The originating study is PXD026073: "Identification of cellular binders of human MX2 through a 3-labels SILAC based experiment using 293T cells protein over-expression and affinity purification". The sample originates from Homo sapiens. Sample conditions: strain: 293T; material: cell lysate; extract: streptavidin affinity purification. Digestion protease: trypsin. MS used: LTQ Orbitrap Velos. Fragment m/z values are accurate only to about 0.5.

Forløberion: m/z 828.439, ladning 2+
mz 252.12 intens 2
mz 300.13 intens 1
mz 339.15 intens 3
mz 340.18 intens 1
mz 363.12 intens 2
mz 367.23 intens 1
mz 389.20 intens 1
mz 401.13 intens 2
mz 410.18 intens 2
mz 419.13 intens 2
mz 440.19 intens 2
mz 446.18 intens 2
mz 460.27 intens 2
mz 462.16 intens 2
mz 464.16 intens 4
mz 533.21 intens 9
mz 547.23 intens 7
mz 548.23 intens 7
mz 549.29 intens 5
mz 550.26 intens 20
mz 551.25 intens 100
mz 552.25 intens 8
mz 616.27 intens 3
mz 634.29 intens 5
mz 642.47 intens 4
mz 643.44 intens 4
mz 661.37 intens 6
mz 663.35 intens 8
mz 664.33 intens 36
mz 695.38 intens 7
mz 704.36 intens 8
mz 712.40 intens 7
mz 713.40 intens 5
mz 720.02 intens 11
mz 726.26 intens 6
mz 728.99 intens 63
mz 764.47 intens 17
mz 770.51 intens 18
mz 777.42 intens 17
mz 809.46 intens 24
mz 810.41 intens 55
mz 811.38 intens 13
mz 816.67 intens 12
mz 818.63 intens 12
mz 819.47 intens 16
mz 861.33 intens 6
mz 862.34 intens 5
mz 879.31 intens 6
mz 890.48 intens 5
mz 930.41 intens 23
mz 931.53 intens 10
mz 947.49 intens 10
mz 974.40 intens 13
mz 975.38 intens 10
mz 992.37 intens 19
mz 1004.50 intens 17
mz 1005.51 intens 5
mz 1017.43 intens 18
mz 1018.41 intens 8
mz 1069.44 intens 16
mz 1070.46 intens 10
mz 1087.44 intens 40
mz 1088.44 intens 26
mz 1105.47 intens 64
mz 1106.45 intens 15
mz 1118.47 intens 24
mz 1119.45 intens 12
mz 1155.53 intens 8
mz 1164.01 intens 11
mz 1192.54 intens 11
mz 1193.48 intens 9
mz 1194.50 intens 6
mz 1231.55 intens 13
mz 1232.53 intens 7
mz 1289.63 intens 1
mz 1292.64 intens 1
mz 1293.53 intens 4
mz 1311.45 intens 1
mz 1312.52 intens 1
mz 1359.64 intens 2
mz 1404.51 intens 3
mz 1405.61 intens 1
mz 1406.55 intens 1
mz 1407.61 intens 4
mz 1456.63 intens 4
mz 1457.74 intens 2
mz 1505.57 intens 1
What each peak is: 252.12 = y2, 363.12 = b3, 367.23 = y3, 446.18 = b4-H2O, 464.16 = b4, 533.21 = b5-H2O or y5-H2O, 551.25 = y5, 552.25 = y5 isotope, 634.29 = b6-H2O, 664.33 = y6, 695.38 = y14-H2O²⁺, 704.36 = y14²⁺, 777.42 = y7, 819.47 = parent-H2O²⁺, 861.33 = b9-H2O, 879.31 = b9, 890.48 = y8, 930.41 = y9-NH3, 931.53 = y9-NH3 isotope, 947.49 = y9, 974.40 = b10-H2O, 992.37 = b10, 1004.50 = y10, 1005.51 = y10 isotope, 1087.44 = b11-H2O, 1088.44 = b11-H2O isotope, 1105.47 = y11 or b11, 1192.54 = y12, 1193.48 = y12 isotope, 1289.63 = b13, 1293.53 = y13, 1404.51 = b14, 1405.61 = b14 isotope, 1407.61 = y14
Interpretation: TFNTSTGGLLLPSDTK[+4.0251] (highly likely)
Modified residues: a SILAC label on K16; Matched intensity: 50%; Protein's organism: Homo sapiens; Order not fixed by the main ion series: T1-F2, S5-T6, P12-S13, T15-K16